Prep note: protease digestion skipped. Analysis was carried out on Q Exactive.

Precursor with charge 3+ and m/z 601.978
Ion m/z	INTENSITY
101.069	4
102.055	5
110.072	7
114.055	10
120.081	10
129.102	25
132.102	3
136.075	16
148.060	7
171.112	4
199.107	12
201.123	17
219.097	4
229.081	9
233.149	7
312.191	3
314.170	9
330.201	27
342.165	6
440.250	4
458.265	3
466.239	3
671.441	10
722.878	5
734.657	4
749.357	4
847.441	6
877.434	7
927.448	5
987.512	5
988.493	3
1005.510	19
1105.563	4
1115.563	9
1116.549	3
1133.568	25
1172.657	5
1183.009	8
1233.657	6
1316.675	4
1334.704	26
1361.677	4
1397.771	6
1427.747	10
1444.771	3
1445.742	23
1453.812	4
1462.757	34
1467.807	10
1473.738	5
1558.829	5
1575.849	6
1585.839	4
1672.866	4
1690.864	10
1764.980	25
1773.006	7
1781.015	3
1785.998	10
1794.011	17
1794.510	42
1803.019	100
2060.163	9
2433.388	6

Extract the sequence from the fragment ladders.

The neutral mass calculated from the precursor m/z 601.978 and charge 3+ is 1802.912 Da.

Starting from water plus a proton (19.018), the y series reads from the C-terminus:
y1 132.102: +113.084 = L/I
y2 233.149: +101.047 = T
y3 330.201: +97.052 = P
y4 458.265: +128.064 = Q
y ion 1233.657: +775.392 = an unread stretch
y ion 1334.704: +101.047 = T
y ion 1462.757: +128.053 = Q
y ion 1575.849: +113.092 = L/I
y ion 1690.864: +115.015 = D
Between the last y ion and the whole peptide (MH+): 113.06 = A with the terminal +42.01

b fragments, read from the N-terminus, starting with one proton (1.007):
b1 114.055: +113.048 = A with the terminal +42.01
b2 229.081: +115.026 = D
b3 342.165: +113.084 = L/I
b ion 927.448: +585.283 = an unread stretch

The complement of y 1233.657 lies 356.18 from b 927.448: an unread stretch
The complement of y 458.265 lies 419.21 from b 927.448: an unread stretch

Sequence with mass gaps: (ac)-ADLQT(356.18 Da)(419.21 Da)QPTL. Read L as L or I.

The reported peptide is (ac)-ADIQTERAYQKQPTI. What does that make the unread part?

Gap 356.18 -> ERA (356.181)
Gap 419.21 -> YQK (419.217)
The peptide's calculated mass is 1802.916 Da.

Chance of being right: 0.99
Marked peaks: imm E (102.055) | b1 (114.055) | y1 (132.102) | imm Y (136.075) | b2 (229.081) | y2 (233.149) | y3-18 (312.191) | a3 (314.170) | y3 (330.201) | b3 (342.165) | y4-18 (440.250) | y4 (458.265) | y12-18^2+ (722.878) | b8 (927.448) | y10 (1233.657) | y11 (1334.704) | y12-17 (1445.742) | y12 (1462.757) | y13-17 (1558.829) | y13 (1575.849) | y14-18 (1672.866) | y14 (1690.864)